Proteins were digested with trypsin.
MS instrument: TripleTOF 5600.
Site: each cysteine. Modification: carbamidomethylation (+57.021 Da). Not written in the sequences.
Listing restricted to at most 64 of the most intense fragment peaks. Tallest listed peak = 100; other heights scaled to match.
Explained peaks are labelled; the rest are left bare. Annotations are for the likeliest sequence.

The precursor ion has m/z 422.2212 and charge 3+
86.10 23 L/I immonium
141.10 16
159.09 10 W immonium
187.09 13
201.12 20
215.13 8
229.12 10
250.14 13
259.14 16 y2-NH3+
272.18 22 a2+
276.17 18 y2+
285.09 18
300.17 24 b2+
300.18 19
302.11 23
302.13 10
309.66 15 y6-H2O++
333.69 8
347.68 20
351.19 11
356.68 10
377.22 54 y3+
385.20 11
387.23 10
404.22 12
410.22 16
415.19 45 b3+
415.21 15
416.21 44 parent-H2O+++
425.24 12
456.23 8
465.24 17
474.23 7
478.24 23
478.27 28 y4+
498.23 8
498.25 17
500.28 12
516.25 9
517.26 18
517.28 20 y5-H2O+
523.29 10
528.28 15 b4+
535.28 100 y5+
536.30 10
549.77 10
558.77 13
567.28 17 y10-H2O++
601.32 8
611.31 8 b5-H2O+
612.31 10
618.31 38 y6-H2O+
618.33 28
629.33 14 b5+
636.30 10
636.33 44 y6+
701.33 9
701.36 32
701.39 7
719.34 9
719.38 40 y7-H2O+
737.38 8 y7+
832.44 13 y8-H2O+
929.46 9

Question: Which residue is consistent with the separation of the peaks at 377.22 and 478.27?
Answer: The gap comes to 101.05. The residue that fits is threonine (T), residue mass 101.05.

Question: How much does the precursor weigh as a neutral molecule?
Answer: 1263.642 Da. Working: subtract the proton mass 1.00728 from the m/z, then multiply by 3.

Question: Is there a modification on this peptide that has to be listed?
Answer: The answer is no.

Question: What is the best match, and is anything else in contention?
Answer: LWDLTTGTTTR (confidence 99%)

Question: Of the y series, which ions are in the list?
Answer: y2, y3, y4, y5, y6 and y7.